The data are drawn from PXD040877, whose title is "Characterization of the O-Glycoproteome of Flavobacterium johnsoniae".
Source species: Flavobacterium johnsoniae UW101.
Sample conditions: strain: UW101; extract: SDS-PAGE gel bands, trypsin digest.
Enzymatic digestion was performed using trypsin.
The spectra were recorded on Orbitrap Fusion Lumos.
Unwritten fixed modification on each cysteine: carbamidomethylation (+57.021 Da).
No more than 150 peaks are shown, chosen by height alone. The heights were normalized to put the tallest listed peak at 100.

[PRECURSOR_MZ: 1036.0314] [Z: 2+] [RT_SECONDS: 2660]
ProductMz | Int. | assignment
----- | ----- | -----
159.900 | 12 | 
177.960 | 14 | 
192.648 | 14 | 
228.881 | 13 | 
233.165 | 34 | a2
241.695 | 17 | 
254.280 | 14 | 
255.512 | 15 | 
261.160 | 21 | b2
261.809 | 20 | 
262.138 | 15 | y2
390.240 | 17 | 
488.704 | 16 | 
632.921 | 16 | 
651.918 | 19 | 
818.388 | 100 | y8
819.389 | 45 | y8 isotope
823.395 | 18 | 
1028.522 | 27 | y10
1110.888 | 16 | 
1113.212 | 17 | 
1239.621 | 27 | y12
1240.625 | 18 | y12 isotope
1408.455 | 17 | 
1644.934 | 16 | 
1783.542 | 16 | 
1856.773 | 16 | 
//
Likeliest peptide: FLLNMVNPNPLPGVDSTDK (90%)
Modified residues: none
Calculated mass: 2070.0456 Da
Error: +1.3 ppm
Backbone bonds with an ion: 5 of 18
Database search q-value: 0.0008
From protein: Uncharacterized protein (Fjoh_0601, A5FMD1)
Location: 966-984
Measured neutral mass: 2070.048 Da
Stretches of unproven order: F1-L2, L3-N7, P8-N9, P10-L11, P12-T17, D18-K19